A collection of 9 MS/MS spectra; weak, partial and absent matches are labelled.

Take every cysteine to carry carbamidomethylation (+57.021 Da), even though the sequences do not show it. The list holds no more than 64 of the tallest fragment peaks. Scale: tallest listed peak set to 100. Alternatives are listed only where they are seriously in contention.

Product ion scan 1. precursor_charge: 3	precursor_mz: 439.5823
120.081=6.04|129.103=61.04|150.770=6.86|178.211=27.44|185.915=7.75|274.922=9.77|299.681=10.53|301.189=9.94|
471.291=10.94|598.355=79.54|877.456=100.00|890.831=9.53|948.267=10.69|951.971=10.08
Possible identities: {"KAGNYGKPSIGPK": 0.60}
Marked peaks:
b3-H2O 2+: 120.08
y1-H2O: 129.10
y6 2+: 299.68
y3: 301.19
y6: 598.36

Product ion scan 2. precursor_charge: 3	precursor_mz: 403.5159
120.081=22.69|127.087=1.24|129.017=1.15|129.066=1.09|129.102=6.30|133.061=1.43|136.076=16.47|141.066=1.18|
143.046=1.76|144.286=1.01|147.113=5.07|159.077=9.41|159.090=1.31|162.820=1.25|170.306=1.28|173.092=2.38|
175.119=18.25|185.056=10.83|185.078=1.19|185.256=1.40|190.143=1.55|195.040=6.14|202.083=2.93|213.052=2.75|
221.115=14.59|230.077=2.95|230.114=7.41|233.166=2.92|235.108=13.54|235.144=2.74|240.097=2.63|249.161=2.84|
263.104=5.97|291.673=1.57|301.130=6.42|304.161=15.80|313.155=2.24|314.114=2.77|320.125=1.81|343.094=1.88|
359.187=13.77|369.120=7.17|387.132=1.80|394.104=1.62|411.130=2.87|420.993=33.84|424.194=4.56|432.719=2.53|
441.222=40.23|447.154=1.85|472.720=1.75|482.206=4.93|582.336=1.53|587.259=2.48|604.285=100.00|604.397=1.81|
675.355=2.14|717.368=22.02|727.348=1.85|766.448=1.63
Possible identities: {"DNDFIYHER": 0.99}
PTMs: none
Molecular formula: C53H73N15O18
Marked peaks:
immonium F: 120.08
immonium Y: 136.08
y1: 175.12
a2: 202.08
b2-NH3: 213.05
y3 2+: 221.12
b2: 230.08
DF-CO internal: 235.11
DF internal: 263.10
YH internal: 301.13
y2: 304.16
y5 2+: 359.19
y3-NH3: 424.19
y6 2+: 432.72
y3: 441.22
y4-NH3: 587.26
y4: 604.29
y5: 717.37

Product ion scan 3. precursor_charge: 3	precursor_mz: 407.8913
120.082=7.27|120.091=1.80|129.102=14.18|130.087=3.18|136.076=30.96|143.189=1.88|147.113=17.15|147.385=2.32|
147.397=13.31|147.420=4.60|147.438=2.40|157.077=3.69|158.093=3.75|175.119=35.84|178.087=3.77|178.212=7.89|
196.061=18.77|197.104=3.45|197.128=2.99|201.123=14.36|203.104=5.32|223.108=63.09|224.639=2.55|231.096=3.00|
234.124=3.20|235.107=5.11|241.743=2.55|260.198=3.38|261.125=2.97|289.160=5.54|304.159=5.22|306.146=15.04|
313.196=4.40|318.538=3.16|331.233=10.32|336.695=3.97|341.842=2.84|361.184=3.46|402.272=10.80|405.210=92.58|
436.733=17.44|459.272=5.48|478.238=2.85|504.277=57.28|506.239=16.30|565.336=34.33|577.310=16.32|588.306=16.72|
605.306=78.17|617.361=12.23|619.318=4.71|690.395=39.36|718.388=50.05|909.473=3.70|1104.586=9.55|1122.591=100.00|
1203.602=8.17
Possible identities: {"VGRYELVTER": 0.99}
PTMs: none
Molecular formula: C53H88N16O17
From protein: L-galactose dehydrogenase-like (LOC113495667, A0A7E5VQ80)
Marked peaks:
a2: 129.10
immonium Y: 136.08
y1-NH3: 158.09
y1: 175.12
VT internal: 201.12
TE-CO internal: 203.10
TE internal: 231.10
y2: 304.16
b3: 313.20
y3: 405.21
y4: 504.28
GRYE internal: 506.24
a5: 577.31
b5: 605.31
y5: 617.36
a6: 690.40
b6: 718.39
y7: 909.47
y9-H2O: 1104.59
y9: 1122.59

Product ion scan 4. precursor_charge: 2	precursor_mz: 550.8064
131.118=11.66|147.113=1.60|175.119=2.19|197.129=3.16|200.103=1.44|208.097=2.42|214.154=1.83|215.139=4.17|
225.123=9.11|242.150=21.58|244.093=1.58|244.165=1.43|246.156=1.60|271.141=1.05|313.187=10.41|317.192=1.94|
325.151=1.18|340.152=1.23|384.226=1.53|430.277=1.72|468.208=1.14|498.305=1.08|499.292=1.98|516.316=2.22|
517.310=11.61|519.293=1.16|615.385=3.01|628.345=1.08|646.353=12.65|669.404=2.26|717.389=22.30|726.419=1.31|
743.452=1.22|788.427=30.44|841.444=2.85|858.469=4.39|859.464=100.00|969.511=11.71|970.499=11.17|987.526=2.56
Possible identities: {"LQAAAESLAAR": 0.99}
PTMs: none
Molecular formula: C46H81N15O16
From protein: Large ribosomal subunit protein mL50 (LOC113508802, A0A7E5X3E0)
Marked peaks:
y1: 175.12
QA internal: 200.10
a2: 214.15
b2-NH3: 225.12
b2: 242.15
y2: 246.16
QAA internal: 271.14
b3: 313.19
y3: 317.19
b4: 384.23
y4: 430.28
y5: 517.31
y6-H2O: 628.35
y6: 646.35
y7: 717.39
y8: 788.43
y9: 859.46
y10-H2O: 969.51
y10-NH3: 970.50
y10: 987.53

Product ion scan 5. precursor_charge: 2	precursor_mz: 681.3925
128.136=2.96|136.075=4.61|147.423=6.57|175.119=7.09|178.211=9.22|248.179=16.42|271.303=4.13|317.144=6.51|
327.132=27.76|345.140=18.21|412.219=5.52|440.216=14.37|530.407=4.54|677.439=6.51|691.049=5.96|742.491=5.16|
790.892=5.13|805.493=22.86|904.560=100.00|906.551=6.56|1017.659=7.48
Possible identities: {"[Acetyl]-SNTIVQYILLR": 0.99}
PTMs: acetylation on the N-terminus
Molecular formula: C62H104N16O18
Marked peaks:
immonium Y: 136.08
y1: 175.12
a3: 317.14
b3-H2O: 327.13
b3: 345.14
b4-H2O: 440.22
y5: 677.44
y6: 805.49
y7: 904.56

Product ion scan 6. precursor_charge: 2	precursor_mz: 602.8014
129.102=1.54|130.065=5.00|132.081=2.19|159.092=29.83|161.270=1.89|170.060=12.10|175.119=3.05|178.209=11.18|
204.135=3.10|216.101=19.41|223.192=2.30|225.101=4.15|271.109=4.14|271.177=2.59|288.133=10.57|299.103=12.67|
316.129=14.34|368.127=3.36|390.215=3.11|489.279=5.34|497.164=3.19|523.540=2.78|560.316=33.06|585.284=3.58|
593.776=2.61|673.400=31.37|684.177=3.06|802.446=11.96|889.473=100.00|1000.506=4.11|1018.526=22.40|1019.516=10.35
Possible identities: {"WESEIASNIR": 0.99}
PTMs: none
Molecular formula: C52H81N15O18
From protein: NADH-ubiquinone oxidoreductase subunit 8-like (LOC113494795, A0A7E5VL98)
Marked peaks:
immonium W: 159.09
y1: 175.12
y2-NH3: 271.18
a2: 288.13
b2: 316.13
y4: 489.28
y5: 560.32
y6: 673.40
y7: 802.45
y8: 889.47
y9-H2O: 1000.51
y9: 1018.53

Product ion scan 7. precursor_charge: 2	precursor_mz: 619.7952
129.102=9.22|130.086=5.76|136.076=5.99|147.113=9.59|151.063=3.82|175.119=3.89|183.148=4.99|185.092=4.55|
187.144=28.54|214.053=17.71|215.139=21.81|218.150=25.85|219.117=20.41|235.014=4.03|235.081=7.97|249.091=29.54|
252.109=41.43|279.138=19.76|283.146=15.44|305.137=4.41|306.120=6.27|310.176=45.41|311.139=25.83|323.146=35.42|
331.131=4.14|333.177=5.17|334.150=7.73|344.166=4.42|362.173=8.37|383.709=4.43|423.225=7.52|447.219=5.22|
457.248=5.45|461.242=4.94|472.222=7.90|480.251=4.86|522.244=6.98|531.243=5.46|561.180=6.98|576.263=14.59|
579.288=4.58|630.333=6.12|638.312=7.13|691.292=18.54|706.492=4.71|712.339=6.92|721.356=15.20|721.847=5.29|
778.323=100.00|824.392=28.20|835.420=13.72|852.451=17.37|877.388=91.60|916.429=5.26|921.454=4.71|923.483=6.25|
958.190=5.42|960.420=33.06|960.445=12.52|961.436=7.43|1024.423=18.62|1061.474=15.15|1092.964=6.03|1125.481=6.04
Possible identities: {"NHAPPIDTNM[Oxidation]L": 0.90}
PTMs: oxidation on M10
Molecular formula: C52H83N15O18S
From protein: Protein ultraspiracle homolog (LOC113501062, A0A7E5WB10)
Marked peaks:
y2-CH4SO: 215.14
b2-NH3: 235.08
b2: 252.11
y2: 279.14
b3-H2O: 305.14
b3-NH3: 306.12
b3: 323.15
b9-NH3 2+: 472.22
b6: 630.33
y8: 916.43
y9-CH4SO: 923.48
b9: 960.45

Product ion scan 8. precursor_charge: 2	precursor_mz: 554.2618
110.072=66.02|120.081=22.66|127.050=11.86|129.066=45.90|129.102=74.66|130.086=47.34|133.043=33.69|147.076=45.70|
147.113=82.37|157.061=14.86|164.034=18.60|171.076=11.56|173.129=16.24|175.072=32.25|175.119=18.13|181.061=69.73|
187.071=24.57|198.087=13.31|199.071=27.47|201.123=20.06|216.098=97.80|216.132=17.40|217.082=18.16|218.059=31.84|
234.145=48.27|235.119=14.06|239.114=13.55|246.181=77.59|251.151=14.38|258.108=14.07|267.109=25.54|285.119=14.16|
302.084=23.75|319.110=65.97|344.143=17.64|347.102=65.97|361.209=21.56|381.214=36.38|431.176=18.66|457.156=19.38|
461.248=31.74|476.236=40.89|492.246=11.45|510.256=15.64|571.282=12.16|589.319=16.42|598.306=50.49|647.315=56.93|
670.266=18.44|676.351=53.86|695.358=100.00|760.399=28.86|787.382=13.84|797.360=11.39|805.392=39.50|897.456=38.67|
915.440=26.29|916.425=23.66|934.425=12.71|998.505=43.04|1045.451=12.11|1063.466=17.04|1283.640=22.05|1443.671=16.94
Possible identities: {"SSQESIDDVK": 0.99}
PTMs: none
Molecular formula: C44H74N12O21
Marked peaks:
y1-H2O: 129.10
y1-NH3: 130.09
a2: 147.08
y1: 147.11
b2-H2O: 157.06
b2: 175.07
y2: 246.18
b3-H2O: 285.12
IDD internal: 344.14
y3: 361.21
SIDD internal: 431.18
y4: 476.24
y5: 589.32
y6: 676.35
y7-H2O: 787.38
y7: 805.39
y8-H2O: 915.44
y8-NH3: 916.43

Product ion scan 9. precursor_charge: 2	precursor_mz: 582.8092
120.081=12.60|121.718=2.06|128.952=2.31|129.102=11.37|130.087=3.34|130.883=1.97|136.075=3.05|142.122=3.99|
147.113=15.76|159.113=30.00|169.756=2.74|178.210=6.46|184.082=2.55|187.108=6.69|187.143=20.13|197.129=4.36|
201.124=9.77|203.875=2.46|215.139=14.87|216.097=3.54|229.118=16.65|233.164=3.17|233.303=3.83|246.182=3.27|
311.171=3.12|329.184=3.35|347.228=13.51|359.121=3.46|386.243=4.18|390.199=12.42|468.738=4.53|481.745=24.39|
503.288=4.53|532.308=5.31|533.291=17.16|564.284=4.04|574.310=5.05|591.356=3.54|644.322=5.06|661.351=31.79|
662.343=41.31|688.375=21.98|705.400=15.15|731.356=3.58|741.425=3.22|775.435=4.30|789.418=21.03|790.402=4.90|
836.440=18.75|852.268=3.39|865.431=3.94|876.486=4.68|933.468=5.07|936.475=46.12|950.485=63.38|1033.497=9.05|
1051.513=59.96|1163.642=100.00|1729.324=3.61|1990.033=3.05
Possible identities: {"LTNMNMITVK": 0.99}
PTMs: none
Molecular formula: C49H89N13O15S2
From protein: Peroxisomal ATPase PEX1 (LOC113493089, A0A7E5VEH8)
Marked peaks:
y1-H2O: 129.10
y1-NH3: 130.09
y1: 147.11
a2: 187.14
b2-H2O: 197.13
b2: 215.14
y2: 246.18
b3-H2O: 311.17
b3: 329.18
y3: 347.23
y5: 591.36
y6-NH3: 688.38
y6: 705.40
y7: 836.44
y8-NH3: 933.47
y8: 950.49
y9: 1051.51

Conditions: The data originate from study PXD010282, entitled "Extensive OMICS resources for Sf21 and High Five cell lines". The study covers Spodoptera frugiperda and Trichoplusia ni. The protease here was trypsin. Processing: isotope clusters collapsed and converted to charge 1; other peaks left as measured.